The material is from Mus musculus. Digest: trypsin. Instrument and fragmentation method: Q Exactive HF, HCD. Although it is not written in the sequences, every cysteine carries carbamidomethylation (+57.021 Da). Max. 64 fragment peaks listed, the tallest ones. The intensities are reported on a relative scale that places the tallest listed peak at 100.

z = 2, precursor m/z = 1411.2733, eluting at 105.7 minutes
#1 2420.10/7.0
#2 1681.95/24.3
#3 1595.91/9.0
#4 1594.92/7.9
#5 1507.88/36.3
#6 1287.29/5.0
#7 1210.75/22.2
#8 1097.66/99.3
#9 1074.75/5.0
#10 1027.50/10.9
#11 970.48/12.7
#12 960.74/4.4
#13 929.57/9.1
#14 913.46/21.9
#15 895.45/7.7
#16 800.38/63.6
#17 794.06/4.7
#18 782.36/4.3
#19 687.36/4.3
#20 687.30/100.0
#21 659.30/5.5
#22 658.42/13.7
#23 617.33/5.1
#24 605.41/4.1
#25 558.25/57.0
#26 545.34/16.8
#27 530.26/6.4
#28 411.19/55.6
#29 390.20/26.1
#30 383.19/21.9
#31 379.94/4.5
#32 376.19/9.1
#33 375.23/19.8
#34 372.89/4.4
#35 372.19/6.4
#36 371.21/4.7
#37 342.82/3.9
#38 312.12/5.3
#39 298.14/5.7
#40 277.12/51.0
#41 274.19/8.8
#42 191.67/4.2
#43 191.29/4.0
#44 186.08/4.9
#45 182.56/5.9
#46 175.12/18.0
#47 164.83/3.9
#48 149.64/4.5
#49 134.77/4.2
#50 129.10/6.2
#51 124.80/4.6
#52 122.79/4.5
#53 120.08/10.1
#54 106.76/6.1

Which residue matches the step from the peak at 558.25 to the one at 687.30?
They sit 129.05 apart, and that matches glutamate (E) (residue mass 129.04).

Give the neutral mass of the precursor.
The m/z less the proton mass (1.00728), all multiplied by 2, is 2820.532 Da.

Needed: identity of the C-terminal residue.
Residue: arginine (R).

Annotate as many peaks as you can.
F immonium 120.08, y1+ 175.12, y2+ 274.19, internal-FE 277.12, internal-PAE 298.14, b3+ 312.12, internal-FEL-H2O 372.19, y3+ 375.23, internal-VFE 376.19, a4+ 383.19, internal-FEL 390.20, b4+ 411.19, a5+ 530.26, y5+ 545.34, b5+ 558.25, y6+ 658.42, a6+ 659.30, b6+ 687.30, b7-H2O+ 782.36, b7+ 800.38, b8-H2O+ 895.45, b8+ 913.46, y9+ 929.57, b9+ 970.48, b10+ 1027.50, y11+ 1097.66, y12+ 1210.75, y15+ 1507.88, y16+ 1594.92, y16+ M+1 1595.91, y17+ 1681.95

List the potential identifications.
{"[-17.0265]-QEAVFELLGGISSPAEIPAGTILGLTVR": "99%"}

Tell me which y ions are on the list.
y1, y2, y3, y5, y6, y9, y11, y12, y15, y16 and y17.

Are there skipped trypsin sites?
Missed cleavages: none.

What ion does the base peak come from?
At m/z 687.30: b6+, corresponding to the first 6 residues (QEAVFE), charge 1+.

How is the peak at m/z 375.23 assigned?
The peak at m/z 375.23 is the ion y3+, which here means the last 3 residues (TVR), charge 1+.